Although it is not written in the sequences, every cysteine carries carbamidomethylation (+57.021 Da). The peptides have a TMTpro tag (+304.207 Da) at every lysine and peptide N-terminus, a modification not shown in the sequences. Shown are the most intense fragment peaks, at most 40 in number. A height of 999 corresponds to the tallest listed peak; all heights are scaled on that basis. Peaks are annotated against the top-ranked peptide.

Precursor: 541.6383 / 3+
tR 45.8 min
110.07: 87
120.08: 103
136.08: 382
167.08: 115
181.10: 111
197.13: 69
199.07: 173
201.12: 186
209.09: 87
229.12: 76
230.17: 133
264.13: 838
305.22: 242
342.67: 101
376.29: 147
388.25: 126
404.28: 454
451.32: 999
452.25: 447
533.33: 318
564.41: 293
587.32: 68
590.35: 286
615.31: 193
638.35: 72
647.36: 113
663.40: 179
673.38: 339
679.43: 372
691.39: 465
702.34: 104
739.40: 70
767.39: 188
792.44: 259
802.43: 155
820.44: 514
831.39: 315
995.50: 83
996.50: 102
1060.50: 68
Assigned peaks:
136.08  immonium Y
305.22  tag ion
388.25  y4-NH3++
451.32  y1
452.25  b1
564.41  y2
587.32  a2
615.31  b2
638.35  b3-CH4SO
679.43  y3
702.34  b3
767.39  b4-CH4SO
831.39  b4
995.50  b6-CH4SO
996.50  b6-CH4SO iso1
What it could be:
1. M(+15.99)YSEIDIK (99%)
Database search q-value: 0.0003
Observed mass: 1621.893 Da

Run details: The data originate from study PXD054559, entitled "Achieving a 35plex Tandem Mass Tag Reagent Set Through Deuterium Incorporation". Sample from Homo sapiens. Experimental condition: material: cells. Proteins were proteolysed with trypsin. Precursor fragmentation: HCD.